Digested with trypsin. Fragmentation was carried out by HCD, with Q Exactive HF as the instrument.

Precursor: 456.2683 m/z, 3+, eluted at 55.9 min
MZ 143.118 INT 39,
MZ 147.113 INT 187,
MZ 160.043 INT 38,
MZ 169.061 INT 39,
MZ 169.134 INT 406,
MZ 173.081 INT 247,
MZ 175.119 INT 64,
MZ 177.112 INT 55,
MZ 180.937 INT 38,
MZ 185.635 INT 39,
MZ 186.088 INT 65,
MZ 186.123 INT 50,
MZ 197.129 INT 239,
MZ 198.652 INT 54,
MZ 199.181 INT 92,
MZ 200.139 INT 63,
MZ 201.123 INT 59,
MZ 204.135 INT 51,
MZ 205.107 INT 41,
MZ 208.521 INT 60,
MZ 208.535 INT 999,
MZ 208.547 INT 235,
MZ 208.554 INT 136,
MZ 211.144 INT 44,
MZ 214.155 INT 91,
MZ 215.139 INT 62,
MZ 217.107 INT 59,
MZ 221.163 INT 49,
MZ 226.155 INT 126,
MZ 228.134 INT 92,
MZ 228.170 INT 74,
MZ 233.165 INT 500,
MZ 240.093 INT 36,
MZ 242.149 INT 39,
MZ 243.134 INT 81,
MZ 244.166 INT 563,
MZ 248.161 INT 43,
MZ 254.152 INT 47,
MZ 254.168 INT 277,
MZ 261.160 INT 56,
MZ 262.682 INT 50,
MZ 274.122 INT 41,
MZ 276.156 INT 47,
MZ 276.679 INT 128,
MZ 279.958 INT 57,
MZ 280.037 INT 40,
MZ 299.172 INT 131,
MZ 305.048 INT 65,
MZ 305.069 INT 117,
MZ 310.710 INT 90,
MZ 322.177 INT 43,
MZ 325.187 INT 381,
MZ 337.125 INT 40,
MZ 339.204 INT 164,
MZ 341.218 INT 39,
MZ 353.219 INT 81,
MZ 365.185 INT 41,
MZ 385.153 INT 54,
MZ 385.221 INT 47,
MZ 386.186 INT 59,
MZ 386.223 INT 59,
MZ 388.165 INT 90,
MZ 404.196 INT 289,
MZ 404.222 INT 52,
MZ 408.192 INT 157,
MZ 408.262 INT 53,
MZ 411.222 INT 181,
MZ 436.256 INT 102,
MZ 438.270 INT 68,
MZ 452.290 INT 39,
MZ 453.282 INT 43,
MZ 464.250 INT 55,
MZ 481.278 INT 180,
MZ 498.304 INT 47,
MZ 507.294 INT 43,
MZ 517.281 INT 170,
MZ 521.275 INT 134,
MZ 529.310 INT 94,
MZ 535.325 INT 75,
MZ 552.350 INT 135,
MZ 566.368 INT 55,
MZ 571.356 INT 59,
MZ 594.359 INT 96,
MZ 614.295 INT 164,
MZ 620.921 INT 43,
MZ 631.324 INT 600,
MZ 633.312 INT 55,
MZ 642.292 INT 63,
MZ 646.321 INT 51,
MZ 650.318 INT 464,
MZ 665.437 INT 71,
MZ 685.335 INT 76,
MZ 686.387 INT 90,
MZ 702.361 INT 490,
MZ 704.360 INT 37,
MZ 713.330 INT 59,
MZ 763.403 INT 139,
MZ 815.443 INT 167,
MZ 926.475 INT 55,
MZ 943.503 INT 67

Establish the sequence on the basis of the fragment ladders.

The precursor, m/z 456.2683 with charge state 3+, has neutral mass 1365.783 Da.

Start at 19.018 (water plus a proton) and follow the y series from the C-terminus:
y1 147.113: +128.095 = K
y2 244.166: +97.053 = P
y3 404.196: +160.030 = C(+57.02)
y4 517.281: +113.085 = L/I
y5 631.324: +114.043 = N
y6 702.361: +71.037 = A
y7 815.443: +113.082 = L/I
y8 943.503: +128.060 = Q
Gap from the last y ion to MH+: 423.29 = a gap of unknown composition

From a start of one proton (1.007), the b ions read from the N-terminal end:
b2 228.170: +227.163 = perhaps K + V (order unknown)
b 552.350: +324.180 = a gap of unknown composition
b 665.437: +113.087 = L/I

Between the cleavages of b 228.170 and y 943.503, by the precursor mass: 196.12 = perhaps P + V (order unknown)

Partial sequence: [gap 227.163][gap 196.12]QLANLC(cam)PK. L is written for L/I.

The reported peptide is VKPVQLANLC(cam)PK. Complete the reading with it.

VK accounts for the 227.163 gap (calc. 227.163).
PV accounts for the 196.12 gap (calc. 196.121).
The peptide's calculated mass is 1365.780 Da.

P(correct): 99%
Peak identities: 147.113 = y1; 244.166 = y2; 404.196 = y3; 517.281 = y4; 631.324 = y5; 702.361 = y6; 815.443 = y7; 943.503 = y8; 228.170 = b2; 552.350 = b5; 276.679 = b5^2; 665.437 = b6; 226.155 = y2-H2O; 386.186 = y3-H2O; 614.295 = y5-NH3; 685.335 = y6-NH3; 926.475 = y8-NH3; 211.144 = b2-NH3; 204.135 = b4-NH3^2; 535.325 = b5-NH3; 299.172 = internal LAN; 325.187 = internal PVQ; 341.218 = internal VQL; 388.165 = internal NLC(cam); 438.270 = internal PVQL; 453.282 = internal KPVQ